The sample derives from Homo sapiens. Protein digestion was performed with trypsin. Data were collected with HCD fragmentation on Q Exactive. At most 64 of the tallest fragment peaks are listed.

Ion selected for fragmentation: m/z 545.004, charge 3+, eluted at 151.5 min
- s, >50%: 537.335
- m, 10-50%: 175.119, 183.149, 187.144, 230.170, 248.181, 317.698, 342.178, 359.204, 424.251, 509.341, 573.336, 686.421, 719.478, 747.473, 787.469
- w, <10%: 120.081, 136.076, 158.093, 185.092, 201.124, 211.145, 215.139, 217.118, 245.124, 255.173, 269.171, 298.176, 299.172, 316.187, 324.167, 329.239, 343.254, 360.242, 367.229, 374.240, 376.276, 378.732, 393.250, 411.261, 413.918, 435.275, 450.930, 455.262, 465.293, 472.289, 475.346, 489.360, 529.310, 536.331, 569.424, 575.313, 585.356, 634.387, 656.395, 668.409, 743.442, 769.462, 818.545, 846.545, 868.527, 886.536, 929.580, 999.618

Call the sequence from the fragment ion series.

The uncharged mass of the precursor at m/z 545.004 (3+) is 1631.990 Da.

y series | from C-terminus | start H2O + H+ (19.018):
y1 175.119: +156.101 = R
y3 359.204: +184.085 = a gap (could be P + S, in either order)
y4 472.289: +113.085 = L/I
y5 573.336: +101.047 = T
y6 686.421: +113.085 = L/I
y7 787.469: +101.048 = T
y8 886.536: +99.067 = V
y9 999.618: +113.082 = L/I
What is left from the last y ion to MH+: 633.38 = unidentified residues

Beginning at a proton (1.007), read the b ions from the N-terminus:
b1 367.229: +366.222 = H with the terminal +229.16
b2 424.251: +57.022 = G
b3 537.335: +113.084 = L/I
b4 634.387: +97.052 = P
b5 747.473: +113.086 = L/I
b6 846.545: +99.072 = V

Reading, N- to C-terminus: (+229.16)-HGLPLVTLTL[gap 184.085]R (unresolved stretches are given as masses). L stands for leucine or isoleucine, which have the same mass.

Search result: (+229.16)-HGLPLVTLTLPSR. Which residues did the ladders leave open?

- PS: calculated 184.085, observed 184.085
Whole peptide: calculated 1631.993 Da, measured 1631.990.

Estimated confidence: near certain
Explained peaks: [(158.093, "y1-NH3"), (175.119, "y1"), (183.149, "int. LP-CO"), (185.092, "int. PS"), (187.144, "int. TL-CO"), (201.124, "int. VT"), (211.145, "int. LP"), (215.139, "int. TL"), (230.170, "intact tag"), (245.124, "y2-NH3"), (269.171, "b3²⁺"), (298.176, "int. LPS"), (316.187, "int. TLT"), (317.698, "b4²⁺"), (342.178, "y3-NH3"), (359.204, "y3"), (367.229, "b1"), (374.240, "b5²⁺"), (411.261, "int. PLVT"), (424.251, "b2"), (455.262, "y4-NH3"), (465.293, "b7-H2O²⁺"), (472.289, "y4"), (509.341, "a3"), (537.335, "b3"), (573.336, "y5"), (634.387, "b4"), (668.409, "y6-H2O"), (686.421, "y6"), (719.478, "a5"), (747.473, "b5"), (769.462, "y7-H2O"), (787.469, "y7"), (818.545, "a6"), (846.545, "b6"), (868.527, "y8-H2O"), (886.536, "y8"), (929.580, "b7-H2O"), (999.618, "y9")]